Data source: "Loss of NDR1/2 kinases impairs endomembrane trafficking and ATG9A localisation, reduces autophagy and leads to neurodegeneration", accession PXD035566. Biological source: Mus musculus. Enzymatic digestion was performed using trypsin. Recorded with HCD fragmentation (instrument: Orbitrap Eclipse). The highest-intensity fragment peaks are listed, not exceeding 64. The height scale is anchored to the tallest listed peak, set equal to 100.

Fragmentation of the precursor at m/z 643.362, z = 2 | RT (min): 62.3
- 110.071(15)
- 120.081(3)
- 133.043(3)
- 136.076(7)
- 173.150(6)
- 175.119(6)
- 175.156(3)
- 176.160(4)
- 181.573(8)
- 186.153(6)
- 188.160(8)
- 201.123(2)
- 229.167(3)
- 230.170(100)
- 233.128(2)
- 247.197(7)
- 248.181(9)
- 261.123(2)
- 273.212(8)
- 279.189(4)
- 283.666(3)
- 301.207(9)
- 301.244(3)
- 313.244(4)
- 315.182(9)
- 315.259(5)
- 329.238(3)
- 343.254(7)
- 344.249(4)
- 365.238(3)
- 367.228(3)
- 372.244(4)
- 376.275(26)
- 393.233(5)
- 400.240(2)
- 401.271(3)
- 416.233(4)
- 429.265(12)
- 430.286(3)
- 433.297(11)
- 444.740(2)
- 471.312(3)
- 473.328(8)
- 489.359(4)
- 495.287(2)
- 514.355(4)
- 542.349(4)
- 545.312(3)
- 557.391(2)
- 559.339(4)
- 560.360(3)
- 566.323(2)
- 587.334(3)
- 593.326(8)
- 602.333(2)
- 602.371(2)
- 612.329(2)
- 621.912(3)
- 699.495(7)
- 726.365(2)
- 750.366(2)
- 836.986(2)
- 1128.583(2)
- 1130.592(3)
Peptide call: [TMT6plex]-YFGESPK[TMT6plex] - 90%
Theoretical neutral mass: 1284.7120 Da
Bond coverage: 4 of 6
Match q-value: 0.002
Order not fixed by the main ion series: F2-E4
Assignments: 120.081 [imm F], 136.076 [imm Y], 230.170 [whole tag], 365.238 [a1], 376.275 [y1], 393.233 [b1], 473.328 [y2], 542.349 [y3-18], 560.360 [y3], 726.365 [b4]